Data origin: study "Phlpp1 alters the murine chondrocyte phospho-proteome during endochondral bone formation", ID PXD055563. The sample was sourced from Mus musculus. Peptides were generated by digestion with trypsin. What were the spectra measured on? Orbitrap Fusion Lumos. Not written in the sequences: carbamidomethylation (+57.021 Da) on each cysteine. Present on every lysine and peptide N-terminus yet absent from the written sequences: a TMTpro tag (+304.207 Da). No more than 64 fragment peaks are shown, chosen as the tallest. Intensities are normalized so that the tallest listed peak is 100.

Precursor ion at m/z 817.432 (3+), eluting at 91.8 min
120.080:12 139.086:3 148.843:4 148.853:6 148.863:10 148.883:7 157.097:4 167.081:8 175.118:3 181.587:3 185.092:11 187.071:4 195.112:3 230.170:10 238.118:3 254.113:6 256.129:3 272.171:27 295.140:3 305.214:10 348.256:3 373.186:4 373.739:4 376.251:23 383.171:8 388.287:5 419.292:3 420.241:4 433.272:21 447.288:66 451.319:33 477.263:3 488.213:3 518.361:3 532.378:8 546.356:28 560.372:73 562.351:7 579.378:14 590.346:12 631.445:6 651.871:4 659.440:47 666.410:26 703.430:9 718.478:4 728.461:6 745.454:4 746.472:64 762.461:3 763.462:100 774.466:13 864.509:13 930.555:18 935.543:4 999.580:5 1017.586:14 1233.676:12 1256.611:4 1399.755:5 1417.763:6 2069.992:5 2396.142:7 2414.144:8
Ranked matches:
* QLLSPSSFS(ph)PSATPSQK (confidence 0.95)
Elemental formula: C93[13C]14H175N22[15N]4O36P; Theoretical neutral mass: 2449.2751 Da; Backbone bonds with an ion: 12 of 16; From protein: DNA polymerase alpha subunit B (Pola2, P33611); Residues: 144-160; Order taken from the database: P5-S6, F8-S11
Annotated peaks: 120.080: imm F; 157.097: SP-CO internal; 167.081: SP-H2O internal; 185.092: SP internal; 238.118: PSA-H2O internal; 256.129: PSA internal; 305.214: whole tag; 433.272: b1; 451.319: y1; 518.361: a2; 546.356: b2; 562.351: y2-NH3; 579.378: y2; 631.445: a3; 659.440: b3; 666.410: y3; 718.478: a4; 728.461: b4-H2O; 745.454: y4-H2O; 746.472: b4; 763.462: y4; 864.509: y5; 930.555: b6; 935.543: y6; 999.580: b7-H2O; 1017.586: b7; 1233.676: b9-H3PO4; 1417.763: b11-H3PO4